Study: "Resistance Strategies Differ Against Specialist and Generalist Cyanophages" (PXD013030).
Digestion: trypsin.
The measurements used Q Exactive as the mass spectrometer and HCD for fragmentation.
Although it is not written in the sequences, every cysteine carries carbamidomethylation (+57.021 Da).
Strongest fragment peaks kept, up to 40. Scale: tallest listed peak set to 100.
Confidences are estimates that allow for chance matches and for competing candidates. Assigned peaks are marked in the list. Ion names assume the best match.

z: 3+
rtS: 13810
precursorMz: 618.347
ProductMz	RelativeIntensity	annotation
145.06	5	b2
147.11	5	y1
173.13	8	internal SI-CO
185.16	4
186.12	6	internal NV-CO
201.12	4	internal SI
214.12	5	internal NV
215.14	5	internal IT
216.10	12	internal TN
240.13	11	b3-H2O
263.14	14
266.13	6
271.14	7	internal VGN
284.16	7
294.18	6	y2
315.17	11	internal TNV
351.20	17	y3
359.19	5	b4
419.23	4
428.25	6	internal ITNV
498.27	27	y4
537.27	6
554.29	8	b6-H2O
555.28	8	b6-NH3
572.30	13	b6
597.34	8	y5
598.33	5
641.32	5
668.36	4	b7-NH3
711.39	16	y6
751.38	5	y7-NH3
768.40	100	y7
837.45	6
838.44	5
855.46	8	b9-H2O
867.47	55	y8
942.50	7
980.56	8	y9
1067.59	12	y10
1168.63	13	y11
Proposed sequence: GSITNVLTSLVGNVFGFK - 0.99
Modified residues: none
Formula: C85H137N21O25
Theoretical neutral mass: 1852.0094 Da
Precursor neutral mass: 1852.019 Da
Specificity: one end was not made by the enzyme
Order taken from the database: G1-S2, I3-T4, N5-V6